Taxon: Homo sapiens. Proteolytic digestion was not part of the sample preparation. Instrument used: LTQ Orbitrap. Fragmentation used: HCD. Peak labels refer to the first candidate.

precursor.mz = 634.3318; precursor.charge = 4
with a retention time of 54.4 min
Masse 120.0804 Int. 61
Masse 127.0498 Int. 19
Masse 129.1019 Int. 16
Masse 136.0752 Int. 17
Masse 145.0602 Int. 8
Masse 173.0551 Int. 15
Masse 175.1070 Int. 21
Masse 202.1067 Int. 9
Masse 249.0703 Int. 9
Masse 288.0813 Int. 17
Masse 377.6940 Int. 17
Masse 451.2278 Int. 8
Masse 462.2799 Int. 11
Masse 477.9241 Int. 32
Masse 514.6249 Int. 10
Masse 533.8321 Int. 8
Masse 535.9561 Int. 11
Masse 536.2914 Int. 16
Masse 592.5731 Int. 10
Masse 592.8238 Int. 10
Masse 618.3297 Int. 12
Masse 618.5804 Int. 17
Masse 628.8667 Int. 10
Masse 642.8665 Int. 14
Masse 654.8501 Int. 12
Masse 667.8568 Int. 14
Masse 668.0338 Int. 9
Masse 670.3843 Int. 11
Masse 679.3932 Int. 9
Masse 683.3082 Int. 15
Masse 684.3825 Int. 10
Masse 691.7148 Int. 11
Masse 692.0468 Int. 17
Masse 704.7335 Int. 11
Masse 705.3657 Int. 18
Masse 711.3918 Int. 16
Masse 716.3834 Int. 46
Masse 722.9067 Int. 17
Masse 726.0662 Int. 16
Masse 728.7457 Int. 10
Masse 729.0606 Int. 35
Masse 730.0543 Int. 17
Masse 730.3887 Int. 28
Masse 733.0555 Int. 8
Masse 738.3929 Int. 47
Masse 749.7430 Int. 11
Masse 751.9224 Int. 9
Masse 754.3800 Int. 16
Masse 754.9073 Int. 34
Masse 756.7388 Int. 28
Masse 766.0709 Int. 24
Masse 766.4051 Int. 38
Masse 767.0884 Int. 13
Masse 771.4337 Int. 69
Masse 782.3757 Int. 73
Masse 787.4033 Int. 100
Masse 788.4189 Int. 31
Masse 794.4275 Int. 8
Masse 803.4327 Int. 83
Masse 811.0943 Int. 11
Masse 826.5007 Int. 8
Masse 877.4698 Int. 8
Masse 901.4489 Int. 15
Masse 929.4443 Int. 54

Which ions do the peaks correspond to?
{"y2 +VG": 175.1070, "y12^2": 654.8501, "y13^2 +I": 711.3918, "y14^2 +S": 754.9073, "y15^2 +P": 803.4327, "y15^3": 535.9561, "y20^3": 726.0662, "y21^3 +A": 749.7430, "b2 +GD": 173.0551, "b3 +D": 288.0813, "b7": 683.3082, "b8 +V": 782.3757, "b9 +F": 929.4443, "b20^3": 705.3657, "b21^3 +V": 738.3929, "b22^3 +M[+15.9949]": 787.4033, "y13-64^2": 679.3932, "y14-64^2": 722.9067, "y15-64^2": 771.4337, "y15-18^2": 794.4275, "a2": 145.0602, "a8": 754.3800, "a9": 901.4489, "parent-64^4": 618.3297, "Imm-F": 120.0804, "y15^3+i": 536.2914, "parent-64^4+i": 618.5804}

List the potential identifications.
- GDDAPRAVFPSIVGRPRHQGVM[+15.9949]VG: very high, 99%

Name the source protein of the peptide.
Actin, cytoplasmic 2 (ACTG1, P63261), residues 23 to 46; the same sequence is also encoded elsewhere (other genes: 5).

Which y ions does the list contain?
y2, y12, y13, y14, y15, y20 and y21.